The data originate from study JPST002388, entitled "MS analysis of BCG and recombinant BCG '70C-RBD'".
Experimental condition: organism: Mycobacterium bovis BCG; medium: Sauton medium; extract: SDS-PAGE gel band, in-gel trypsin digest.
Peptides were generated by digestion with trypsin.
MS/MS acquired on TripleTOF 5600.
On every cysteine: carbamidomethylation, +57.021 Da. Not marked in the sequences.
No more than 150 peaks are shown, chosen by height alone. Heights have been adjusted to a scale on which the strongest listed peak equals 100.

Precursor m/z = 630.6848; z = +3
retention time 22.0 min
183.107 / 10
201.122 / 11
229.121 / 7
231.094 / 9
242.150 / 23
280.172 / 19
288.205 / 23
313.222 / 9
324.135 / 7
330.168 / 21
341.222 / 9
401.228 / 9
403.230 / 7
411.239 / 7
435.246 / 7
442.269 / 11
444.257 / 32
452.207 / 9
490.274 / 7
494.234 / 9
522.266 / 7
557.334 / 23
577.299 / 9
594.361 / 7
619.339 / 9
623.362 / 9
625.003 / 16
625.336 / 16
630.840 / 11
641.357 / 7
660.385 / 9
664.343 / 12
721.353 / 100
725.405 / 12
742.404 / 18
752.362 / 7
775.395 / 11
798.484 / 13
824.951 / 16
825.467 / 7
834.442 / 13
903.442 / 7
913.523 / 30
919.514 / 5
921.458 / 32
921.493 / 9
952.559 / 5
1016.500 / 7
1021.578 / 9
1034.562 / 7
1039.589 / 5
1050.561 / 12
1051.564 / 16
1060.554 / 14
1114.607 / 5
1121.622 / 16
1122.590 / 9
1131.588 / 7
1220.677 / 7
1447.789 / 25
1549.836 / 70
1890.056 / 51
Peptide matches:
1) AGLVTEVVAHDQLLPTAR, 99%
PTMs: none
Fragment assignments:
m/z 242.150: b3
m/z 313.222: a4
m/z 330.168: VTE internal
m/z 341.222: b4
m/z 442.269: b5
m/z 444.257: y4
m/z 494.234: HDQL internal
m/z 557.334: y5
m/z 625.003: parent-NH3 3+
m/z 625.336: parent-NH3 3+ isotope
m/z 660.385: y12 2+
m/z 798.484: y7
m/z 824.951: y15 2+
m/z 913.523: y8
m/z 1050.561: y9
m/z 1121.622: y10
m/z 1220.677: y11
m/z 1549.836: y14
m/z 1890.056: parent